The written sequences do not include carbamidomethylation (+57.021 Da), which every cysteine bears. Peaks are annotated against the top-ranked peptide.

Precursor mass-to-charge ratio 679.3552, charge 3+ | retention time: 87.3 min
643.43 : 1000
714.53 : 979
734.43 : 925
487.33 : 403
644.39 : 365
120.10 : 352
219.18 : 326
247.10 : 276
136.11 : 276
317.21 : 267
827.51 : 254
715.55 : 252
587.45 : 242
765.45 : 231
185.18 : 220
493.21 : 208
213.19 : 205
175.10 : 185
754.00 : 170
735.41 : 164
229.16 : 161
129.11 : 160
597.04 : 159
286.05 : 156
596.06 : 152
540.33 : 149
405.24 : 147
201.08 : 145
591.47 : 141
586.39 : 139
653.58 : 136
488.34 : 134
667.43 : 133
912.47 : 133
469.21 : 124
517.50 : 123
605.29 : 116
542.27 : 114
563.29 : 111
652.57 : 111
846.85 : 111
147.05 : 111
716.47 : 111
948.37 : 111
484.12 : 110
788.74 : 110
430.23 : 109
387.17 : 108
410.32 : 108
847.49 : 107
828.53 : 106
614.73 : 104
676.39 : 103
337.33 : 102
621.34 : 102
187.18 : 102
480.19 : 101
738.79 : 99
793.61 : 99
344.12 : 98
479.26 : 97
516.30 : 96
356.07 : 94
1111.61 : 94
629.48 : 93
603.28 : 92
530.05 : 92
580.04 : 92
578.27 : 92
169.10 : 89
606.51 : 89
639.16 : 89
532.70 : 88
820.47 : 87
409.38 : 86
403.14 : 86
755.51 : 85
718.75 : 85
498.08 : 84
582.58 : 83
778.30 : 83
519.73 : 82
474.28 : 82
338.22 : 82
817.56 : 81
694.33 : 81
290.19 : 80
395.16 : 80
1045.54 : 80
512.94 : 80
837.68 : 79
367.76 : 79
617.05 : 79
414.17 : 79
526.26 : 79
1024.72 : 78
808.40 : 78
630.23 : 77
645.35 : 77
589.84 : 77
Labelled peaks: 643.43 -> y7; 714.53 -> y8; 487.33 -> y5; 644.39 -> y7 iso1; 120.10 -> immonium F; 317.21 -> y3; 827.51 -> y9; 715.55 -> y8 iso1; 229.16 -> b2; 129.11 -> y1-H2O; 586.39 -> y6; 488.34 -> y5 iso1; 605.29 -> b13^2+; 147.05 -> y1; 430.23 -> y4; 828.53 -> y9 iso1; 516.30 -> b5-H2O; 694.33 -> b6; 512.94 -> y12-H2O^2+; 414.17 -> y9^2+; 526.26 -> b11^2+; 1024.72 -> y12-H2O; 808.40 -> a8
Best candidate: IDGFTCAAGTGGTLAGVGLGLK
Match confidence: 70%
Also possible: IDGFTCAAGTGGTIAGVGLGLK, 25%
Leucine and isoleucine cannot be told apart here.
Neutral mass: 2035.044 Da

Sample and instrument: Organisms in this study: Rhizobium sp. Leaf68 and Sphingomonas sp. Leaf257. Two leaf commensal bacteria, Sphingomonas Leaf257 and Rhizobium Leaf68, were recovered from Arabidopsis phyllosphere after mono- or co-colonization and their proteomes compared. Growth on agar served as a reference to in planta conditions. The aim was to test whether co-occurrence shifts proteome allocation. Proteins were cut into peptides with trypsin. Acquisition: HCD on Orbitrap Fusion. The fragment scans are low resolution (about ±0.5 m/z).